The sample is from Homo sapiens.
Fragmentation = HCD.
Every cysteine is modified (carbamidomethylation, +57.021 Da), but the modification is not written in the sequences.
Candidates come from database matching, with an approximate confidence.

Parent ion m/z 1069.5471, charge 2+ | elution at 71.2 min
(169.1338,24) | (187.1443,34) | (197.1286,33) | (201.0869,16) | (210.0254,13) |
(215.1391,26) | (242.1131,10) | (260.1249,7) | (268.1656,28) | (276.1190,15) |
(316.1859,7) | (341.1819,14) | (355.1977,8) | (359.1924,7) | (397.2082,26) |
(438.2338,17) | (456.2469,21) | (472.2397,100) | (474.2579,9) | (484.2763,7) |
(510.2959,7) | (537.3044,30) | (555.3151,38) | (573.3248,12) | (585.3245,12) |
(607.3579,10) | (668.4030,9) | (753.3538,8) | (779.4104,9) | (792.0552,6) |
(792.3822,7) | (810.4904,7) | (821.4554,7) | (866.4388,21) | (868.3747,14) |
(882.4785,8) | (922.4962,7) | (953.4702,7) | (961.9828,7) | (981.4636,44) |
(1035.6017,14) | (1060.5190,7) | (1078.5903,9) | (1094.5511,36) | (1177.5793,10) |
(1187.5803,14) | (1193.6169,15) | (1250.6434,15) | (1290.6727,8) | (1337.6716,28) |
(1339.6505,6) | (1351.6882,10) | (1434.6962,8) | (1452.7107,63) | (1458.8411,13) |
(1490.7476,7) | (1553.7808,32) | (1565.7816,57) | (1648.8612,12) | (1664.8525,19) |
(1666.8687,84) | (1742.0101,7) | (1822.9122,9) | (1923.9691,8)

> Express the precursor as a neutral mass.
2137.080 Da [(m/z − 1.00728) × 2].

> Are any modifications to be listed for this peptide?
No, there is none to report.

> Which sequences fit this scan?
- TLTGTVIDSGDGVTHVIPVAEG (prob. 99%)

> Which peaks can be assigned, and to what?
mz,ion
187.14,a(2)
197.13,b(2)-H2O
201.09,AE internal
215.14,b(2)
242.11,TGT-H2O internal
260.12,TGT internal
268.17,PVA internal
276.12,y(3)
316.19,b(3)
355.20,b(4)-H2O
359.19,TGTV internal
397.21,PVAE internal
456.25,b(5)-H2O
472.24,y(5)
474.26,b(5)
555.32,b(6)-H2O
573.32,b(6)
585.32,y(6)
668.40,b(7)-H2O
821.46,y(8)
922.50,y(9)
1060.52,b(11)
1078.59,y(11)
1193.62,y(12)
1250.64,y(13)
1337.67,y(14)
1434.70,y(15)-H2O
1452.71,y(15)
1553.78,b(16)
1565.78,y(16)
1648.86,b(17)-H2O
1664.85,y(17)
1666.87,b(17)
1822.91,y(19)
1923.97,y(20)

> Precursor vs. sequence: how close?
The m/z calculates to 1069.5524, so the error is -5.0 ppm.

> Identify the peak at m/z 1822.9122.
Peak at m/z 1822.9122, assigned y(19): the last 19 residues (GTVIDSGDGVTHVIPVAEG), charge 1+.

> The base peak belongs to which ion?
The identity of the m/z 472.2397 peak is y(5): the last 5 residues (PVAEG), charge 1+.

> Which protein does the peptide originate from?
Actin-related protein 3 (ACTR3, P61158), residues 162 to 183.